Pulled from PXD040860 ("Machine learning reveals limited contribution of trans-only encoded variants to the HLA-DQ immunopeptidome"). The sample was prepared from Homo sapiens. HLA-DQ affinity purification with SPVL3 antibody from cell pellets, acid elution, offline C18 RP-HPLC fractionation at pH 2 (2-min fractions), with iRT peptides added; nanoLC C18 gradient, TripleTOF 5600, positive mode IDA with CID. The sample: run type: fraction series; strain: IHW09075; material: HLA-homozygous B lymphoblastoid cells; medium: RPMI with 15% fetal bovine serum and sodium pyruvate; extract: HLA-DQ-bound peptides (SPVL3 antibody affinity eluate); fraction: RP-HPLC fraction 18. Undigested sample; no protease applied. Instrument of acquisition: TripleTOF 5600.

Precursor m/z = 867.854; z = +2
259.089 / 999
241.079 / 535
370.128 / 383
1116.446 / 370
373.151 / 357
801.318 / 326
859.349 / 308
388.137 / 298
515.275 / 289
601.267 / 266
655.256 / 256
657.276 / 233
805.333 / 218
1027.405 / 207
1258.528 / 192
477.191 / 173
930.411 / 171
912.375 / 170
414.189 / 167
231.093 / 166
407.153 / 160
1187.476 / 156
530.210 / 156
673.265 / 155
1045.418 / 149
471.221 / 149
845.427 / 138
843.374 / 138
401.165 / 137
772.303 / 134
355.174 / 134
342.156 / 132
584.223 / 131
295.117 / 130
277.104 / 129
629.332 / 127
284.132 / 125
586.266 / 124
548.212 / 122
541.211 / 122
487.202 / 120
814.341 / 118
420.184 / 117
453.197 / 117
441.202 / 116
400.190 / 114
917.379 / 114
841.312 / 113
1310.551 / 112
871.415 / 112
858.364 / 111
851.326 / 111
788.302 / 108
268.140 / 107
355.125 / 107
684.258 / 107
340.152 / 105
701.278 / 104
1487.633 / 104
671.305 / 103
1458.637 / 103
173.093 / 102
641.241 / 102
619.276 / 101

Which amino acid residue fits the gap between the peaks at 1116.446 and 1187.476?
The two peaks differ by 71.030; this matches alanine (A), residue mass 71.037.

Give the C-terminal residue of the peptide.
Glutamate (E)

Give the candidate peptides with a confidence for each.
EEEVDADAADAAAAEEE
Confidence in the match: 99%

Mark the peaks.
259.089 is b2, 241.079 is b2-18, 370.128 is b3-18, 1116.446 is b11, 859.349 is b8, 388.137 is b3, 601.267 is y6-18, 655.256 is b6-18, 805.333 is y8, 1027.405 is b10-18, 1258.528 is b13, 477.191 is y4, 930.411 is b9, 912.375 is b9-18, 231.093 is a2, 1187.476 is b12, 530.210 is y5-18, 673.265 is b6, 1045.418 is b10, 401.165 is VDAD internal, 584.223 is b5-18, 277.104 is y2, 548.212 is y5, 487.202 is b4, 841.312 is b8-18, 858.364 is y9-18, 788.302 is b7, 1458.637 is b15, 619.276 is y6

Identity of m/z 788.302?
The ion observed at m/z 788.302 is b7. It represents the first 7 residues (EEEVDAD), charge 1+.

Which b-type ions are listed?
b2, b3, b4, b6, b7, b8, b9, b10, b11, b12, b13 and b15.

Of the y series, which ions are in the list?
y2, y4, y5, y6 and y8.

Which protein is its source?
Protein YIPF3 (YIPF3, Q9GZM5), residues 59 to 75.